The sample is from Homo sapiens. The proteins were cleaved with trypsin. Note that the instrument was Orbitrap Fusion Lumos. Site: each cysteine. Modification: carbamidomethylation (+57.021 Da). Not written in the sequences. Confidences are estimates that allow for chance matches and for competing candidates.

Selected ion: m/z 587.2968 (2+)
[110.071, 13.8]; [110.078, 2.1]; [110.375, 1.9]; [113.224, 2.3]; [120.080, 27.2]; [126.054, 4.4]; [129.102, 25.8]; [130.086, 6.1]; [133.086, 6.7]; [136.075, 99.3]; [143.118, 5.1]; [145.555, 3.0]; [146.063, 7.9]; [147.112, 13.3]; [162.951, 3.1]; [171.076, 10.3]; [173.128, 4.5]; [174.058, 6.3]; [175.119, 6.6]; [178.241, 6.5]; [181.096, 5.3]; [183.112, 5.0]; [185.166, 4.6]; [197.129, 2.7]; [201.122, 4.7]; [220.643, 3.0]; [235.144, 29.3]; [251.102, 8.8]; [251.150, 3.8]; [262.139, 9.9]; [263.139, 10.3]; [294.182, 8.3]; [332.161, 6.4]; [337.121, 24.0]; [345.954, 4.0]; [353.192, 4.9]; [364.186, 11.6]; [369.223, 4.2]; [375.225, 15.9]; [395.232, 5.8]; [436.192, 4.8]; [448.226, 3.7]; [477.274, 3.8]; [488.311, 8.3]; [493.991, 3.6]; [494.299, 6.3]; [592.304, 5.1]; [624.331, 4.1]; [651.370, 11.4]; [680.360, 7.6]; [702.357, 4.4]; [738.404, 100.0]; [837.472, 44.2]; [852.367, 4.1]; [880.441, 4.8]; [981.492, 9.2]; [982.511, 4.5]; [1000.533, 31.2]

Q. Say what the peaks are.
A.
- 147.112: y1 +K
- 262.139: y2 +D
- 375.225: y3 +L
- 488.311: y4 +L
- 651.370: y5 +Y
- 738.404: y6 +S
- 837.472: y7 +V
- 1000.533: y8 +Y
- 174.058: b1 +[Acetyl]-M
- 337.121: b2 +Y
- 436.192: b3 +V
- 129.102: y1-H2O
- 130.086: y1-NH3
- 982.511: y8-H2O
- 146.063: a1
- 235.144: internal YV-CO
- 251.102: internal SY
- 263.139: internal YV
- 364.186: internal SYL
- 477.274: internal SYLL
- 136.075: immonium Y

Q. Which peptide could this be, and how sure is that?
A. [Acetyl]-MYVSYLLDK, 99%

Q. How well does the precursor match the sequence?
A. Calculation gives m/z 587.2967, hence an error of +0.3 ppm.

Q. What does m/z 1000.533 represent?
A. mz=1000.533; ion=y8; description=the last 8 residues (YVSYLLDK), charge 1+

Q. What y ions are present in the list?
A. y1, y2, y3, y4, y5, y6, y7 and y8.